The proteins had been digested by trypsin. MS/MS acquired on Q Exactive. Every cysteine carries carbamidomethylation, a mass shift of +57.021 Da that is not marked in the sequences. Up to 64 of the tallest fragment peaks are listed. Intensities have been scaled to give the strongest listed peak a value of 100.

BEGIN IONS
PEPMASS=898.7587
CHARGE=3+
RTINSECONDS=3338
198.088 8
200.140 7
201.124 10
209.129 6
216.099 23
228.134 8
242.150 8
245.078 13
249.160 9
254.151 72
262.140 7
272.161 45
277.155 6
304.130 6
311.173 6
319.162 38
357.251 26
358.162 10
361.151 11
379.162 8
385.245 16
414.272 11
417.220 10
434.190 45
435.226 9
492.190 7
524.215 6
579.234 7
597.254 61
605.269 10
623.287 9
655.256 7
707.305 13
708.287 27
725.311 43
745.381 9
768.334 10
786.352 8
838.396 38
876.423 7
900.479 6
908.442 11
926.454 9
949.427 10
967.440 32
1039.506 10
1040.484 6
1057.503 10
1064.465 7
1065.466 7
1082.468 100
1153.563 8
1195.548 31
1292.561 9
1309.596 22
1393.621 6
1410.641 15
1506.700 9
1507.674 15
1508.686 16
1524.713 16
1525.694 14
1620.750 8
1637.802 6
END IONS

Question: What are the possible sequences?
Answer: LSAIYGGTYMLNTNIDEIQYDGDK (99%)

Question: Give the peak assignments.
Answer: [(262.140, "y2"), (319.162, "y3"), (434.190, "y4"), (597.254, "y5"), (725.311, "y6"), (838.396, "y7"), (967.440, "y8"), (1082.468, "y9"), (1195.548, "y10"), (1309.596, "y11"), (1410.641, "y12"), (201.124, "b2"), (272.161, "b3"), (385.245, "b4"), (1057.503, "b10"), (707.305, "y6-H2O"), (708.287, "y6-NH3"), (949.427, "y8-H2O"), (1064.465, "y9-H2O"), (1292.561, "y11-NH3"), (1393.621, "y12-NH3"), (1620.750, "y14-NH3"), (1065.466, "y19-NH3++"), (254.151, "b3-H2O"), (357.251, "a4"), (198.088, "int NT-H2O"), (200.140, "int LN-CO"), (216.099, "int NT"), (228.134, "int LN"), (242.150, "int IQ"), (245.078, "int DE"), (249.160, "int IY-CO"), (277.155, "int IY"), (358.162, "int IDE"), (379.162, "int YGGT"), (435.226, "int SAIY")]